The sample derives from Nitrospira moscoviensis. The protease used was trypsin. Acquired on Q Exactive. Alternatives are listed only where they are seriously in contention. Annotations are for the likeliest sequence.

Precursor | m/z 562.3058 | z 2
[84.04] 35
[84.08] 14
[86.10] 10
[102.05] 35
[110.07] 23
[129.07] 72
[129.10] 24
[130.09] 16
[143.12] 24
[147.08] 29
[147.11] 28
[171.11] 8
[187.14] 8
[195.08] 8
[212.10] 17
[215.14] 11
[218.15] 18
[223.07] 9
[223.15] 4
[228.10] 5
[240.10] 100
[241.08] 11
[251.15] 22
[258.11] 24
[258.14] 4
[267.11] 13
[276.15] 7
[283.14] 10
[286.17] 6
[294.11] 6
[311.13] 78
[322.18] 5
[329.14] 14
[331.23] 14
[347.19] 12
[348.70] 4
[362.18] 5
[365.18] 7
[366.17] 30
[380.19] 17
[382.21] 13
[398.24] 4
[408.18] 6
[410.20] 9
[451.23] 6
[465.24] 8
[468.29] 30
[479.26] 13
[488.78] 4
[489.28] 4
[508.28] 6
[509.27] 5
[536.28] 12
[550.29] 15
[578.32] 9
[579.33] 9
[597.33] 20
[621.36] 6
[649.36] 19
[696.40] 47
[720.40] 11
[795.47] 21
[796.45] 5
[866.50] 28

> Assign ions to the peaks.
147.11 → y1
218.15 → y2
331.23 → y3
468.29 → y4
597.33 → y5
696.40 → y6
348.70 → y6++
795.47 → y7
398.24 → y7++
866.50 → y8
258.11 → b2
329.14 → b3
129.10 → y1-H2O
130.09 → y1-NH3
579.33 → y5-H2O
488.78 → y9-H2O++
489.28 → y9-NH3++
240.10 → b2-H2O
241.08 → b2-NH3
311.13 → b3-H2O
410.20 → b4-H2O
509.27 → b5-H2O
102.05 → a1
143.12 → internal AV-CO
171.11 → internal AV
223.15 → internal HL-CO
251.15 → internal HL
267.11 → internal EH
322.18 → internal HLA
362.18 → internal EHL-H2O
366.17 → internal VEH
380.19 → internal EHL
451.23 → internal EHLA
465.24 → internal VVEH
479.26 → internal VEHL
84.04 → imm E-H2O
84.08 → imm K-NH3
86.10 → imm L/I
110.07 → imm H

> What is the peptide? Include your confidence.
EQAVVEHLAK (confident, 99%)

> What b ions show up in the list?
b2 and b3.

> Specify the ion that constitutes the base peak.
m/z 240.10 represents b2-H2O, namely the first 2 residues (EQ), charge 1+ after loss of water.